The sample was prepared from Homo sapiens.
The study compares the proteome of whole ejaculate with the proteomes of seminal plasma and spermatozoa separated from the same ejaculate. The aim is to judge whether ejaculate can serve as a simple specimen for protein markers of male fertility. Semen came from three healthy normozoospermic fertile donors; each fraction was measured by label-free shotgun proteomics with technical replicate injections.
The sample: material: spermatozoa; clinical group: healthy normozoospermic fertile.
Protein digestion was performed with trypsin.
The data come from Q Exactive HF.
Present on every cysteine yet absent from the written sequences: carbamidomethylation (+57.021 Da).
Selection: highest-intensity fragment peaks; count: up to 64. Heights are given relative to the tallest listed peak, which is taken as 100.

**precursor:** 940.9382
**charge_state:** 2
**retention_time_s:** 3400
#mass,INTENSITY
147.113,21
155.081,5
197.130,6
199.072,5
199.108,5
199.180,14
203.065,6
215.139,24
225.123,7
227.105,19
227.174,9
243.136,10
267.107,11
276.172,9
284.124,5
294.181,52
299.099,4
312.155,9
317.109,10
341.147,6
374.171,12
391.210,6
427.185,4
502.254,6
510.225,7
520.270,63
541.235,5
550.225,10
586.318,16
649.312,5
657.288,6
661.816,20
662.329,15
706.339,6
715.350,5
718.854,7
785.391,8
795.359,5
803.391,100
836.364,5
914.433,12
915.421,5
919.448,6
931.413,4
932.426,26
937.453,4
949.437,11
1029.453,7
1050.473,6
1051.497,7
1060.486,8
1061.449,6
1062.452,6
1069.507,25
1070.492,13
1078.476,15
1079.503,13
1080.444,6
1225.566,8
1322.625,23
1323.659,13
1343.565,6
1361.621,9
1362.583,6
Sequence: ELSDNPGVHEPGEPEFK - secure, 99%
Modifications: none
Calculated mass: 1879.8588 Da
Matched intensity: 74%
Bond coverage: 12 of 16
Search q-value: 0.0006
Specificity: one end was not made by the enzyme
Residues whose order the peaks leave open: E1-L2, S3-D4, G7-V8, P14-E15
Ion assignments:
| m/z | ion |
|---|---|
| 803.39 | y7+ |
| 520.27 | y4+ |
| 294.18 | y2+ |
| 932.43 | y8+ |
| 1069.51 | y9+ |
| 215.14 | a2+ |
| 1322.63 | y12+ |
| 147.11 | y1+ |
| 661.82 | y12++ |
| 1078.48 | b10+ |
| 914.43 | y8-H2O+ |
| 374.17 | internal-PEF |
| 267.11 | internal-HE |
| 949.44 | b9+ |
| 317.11 | internal-SDN |
| 243.14 | b2+ |
| 276.17 | y2-H2O+ |
| 312.16 | b3-H2O+ |
| 1361.62 | b13+ |
| 1060.49 | b10-H2O+ |
| 785.39 | y7-H2O+ |
| 1225.57 | y11+ |
| 225.12 | b2-H2O+ |
| 1051.50 | y9-H2O+ |
| 718.85 | y13++ |
| 1343.57 | b13-H2O+ |
| 203.07 | internal-SD |
| 1062.45 | b10-NH3+ isotope |
| 657.29 | internal-PGEPEF |
| 706.34 | y6+ |
| 391.21 | internal-PGVH |
| 1061.45 | b10-NH3+ |
| 795.36 | b8-NH3+ |
| 649.31 | y5+ |
| 284.12 | internal-EPG |
| 155.08 | internal-PG |
| 915.42 | y8-NH3+ |
| 541.24 | b5-H2O+ |
| 299.10 | internal-SDN-H2O |
| 427.19 | b4-H2O+ |
| 931.41 | b9-H2O+ |